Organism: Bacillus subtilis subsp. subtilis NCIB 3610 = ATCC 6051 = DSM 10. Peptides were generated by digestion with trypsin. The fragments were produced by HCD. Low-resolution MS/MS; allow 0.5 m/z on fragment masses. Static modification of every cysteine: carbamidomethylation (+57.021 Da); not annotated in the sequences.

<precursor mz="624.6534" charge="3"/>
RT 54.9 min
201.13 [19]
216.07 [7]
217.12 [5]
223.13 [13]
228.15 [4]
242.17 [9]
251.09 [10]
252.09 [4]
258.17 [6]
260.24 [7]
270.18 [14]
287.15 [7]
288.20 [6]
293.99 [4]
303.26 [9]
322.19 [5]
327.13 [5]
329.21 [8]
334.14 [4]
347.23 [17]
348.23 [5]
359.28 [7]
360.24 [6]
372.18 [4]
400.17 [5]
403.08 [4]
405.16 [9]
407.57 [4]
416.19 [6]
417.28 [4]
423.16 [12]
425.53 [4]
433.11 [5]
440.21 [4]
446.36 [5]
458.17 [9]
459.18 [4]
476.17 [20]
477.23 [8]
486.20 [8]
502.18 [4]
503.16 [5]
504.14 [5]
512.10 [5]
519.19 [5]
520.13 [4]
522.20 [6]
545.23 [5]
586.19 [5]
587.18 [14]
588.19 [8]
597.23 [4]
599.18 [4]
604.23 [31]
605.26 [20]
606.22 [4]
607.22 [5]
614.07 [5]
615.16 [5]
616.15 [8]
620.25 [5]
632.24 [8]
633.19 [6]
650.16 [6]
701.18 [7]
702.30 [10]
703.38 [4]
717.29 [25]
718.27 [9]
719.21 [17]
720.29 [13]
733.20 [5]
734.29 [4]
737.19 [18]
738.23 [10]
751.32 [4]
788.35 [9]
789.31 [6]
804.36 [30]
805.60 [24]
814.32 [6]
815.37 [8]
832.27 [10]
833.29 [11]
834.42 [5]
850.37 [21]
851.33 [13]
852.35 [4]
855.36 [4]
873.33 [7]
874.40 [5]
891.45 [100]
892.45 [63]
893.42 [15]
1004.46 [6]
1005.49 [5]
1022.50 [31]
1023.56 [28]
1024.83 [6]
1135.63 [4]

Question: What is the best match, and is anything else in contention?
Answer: VTSYATNLMSSLQESLK
Confidence: 99%

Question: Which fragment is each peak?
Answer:
201.13 b2
242.17 y2-H2O
329.21 y3-H2O
347.23 y3
423.16 a4
433.11 b4-H2O
446.36 y8^2
458.17 y4-H2O
476.17 y4
477.23 y4 isotope
504.14 b5-H2O
522.20 b5
587.18 y5-NH3
604.23 y5
702.30 y13-H2O^2
717.29 y6
718.27 y6 isotope
719.21 b7-H2O
737.19 b7
738.23 b7 isotope
804.36 y7
833.29 b8-NH3
834.42 b8-NH3 isotope
850.37 b8
851.33 b8 isotope
891.45 y8
892.45 y8 isotope
1022.50 y9
1135.63 y10

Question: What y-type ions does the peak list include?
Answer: y3, y4, y5, y6, y7, y8, y9 and y10.

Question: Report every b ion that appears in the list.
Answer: b2, b5, b7 and b8.

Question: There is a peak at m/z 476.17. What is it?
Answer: The ion observed at m/z 476.17 is y4. It represents the last 4 residues (ESLK), charge 1+.